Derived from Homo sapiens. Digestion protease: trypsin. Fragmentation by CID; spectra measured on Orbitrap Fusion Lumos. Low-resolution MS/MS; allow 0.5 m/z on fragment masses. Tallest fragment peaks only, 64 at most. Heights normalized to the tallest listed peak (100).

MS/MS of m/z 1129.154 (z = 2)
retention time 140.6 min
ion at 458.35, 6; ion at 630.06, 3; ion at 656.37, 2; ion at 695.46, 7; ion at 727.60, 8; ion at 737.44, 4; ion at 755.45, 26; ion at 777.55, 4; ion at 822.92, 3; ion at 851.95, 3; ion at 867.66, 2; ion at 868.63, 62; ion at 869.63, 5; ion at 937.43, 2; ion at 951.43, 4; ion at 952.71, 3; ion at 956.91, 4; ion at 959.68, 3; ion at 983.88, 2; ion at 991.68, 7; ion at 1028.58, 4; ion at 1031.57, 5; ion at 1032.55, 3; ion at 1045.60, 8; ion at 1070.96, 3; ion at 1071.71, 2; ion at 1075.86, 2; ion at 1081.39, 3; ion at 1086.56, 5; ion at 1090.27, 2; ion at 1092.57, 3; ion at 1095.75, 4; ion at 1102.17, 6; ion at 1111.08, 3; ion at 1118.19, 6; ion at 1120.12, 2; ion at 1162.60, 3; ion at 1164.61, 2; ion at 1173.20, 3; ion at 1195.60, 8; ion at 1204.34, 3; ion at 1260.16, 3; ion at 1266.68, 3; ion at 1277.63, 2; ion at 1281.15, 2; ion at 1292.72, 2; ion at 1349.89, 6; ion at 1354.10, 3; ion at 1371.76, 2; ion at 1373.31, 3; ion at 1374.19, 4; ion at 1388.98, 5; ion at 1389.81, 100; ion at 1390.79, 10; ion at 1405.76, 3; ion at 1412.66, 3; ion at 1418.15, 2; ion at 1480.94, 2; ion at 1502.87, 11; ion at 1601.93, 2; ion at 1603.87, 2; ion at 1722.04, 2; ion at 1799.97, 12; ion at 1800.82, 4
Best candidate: (tmt)-DLPTVLPPGFTIGAIC(cam)K(tmt) [0.99]
Monoisotopic mass: 2256.2958 Da
Source protein: Porphobilinogen deaminase (HMBS, P08397)
Location: 99-115
Taxon: Homo sapiens
Ions assigned:
* 458.35 = b2
* 656.37 = b4
* 695.46 = y11 2+
* 727.60 = a5
* 737.44 = b5-H2O
* 755.45 = b5
* 777.55 = y5
* 868.63 = b6
* 869.63 = b6 M+1
* 991.68 = y7
* 1195.60 = y9
* 1266.68 = b10
* 1292.72 = y10
* 1349.89 = b11-H2O
* 1371.76 = y11-H2O
* 1389.81 = y11
* 1390.79 = y11 M+1
* 1480.94 = b12
* 1502.87 = y12
* 1601.93 = y13
* 1722.04 = b15
* 1799.97 = y15
* 1800.82 = y15 M+1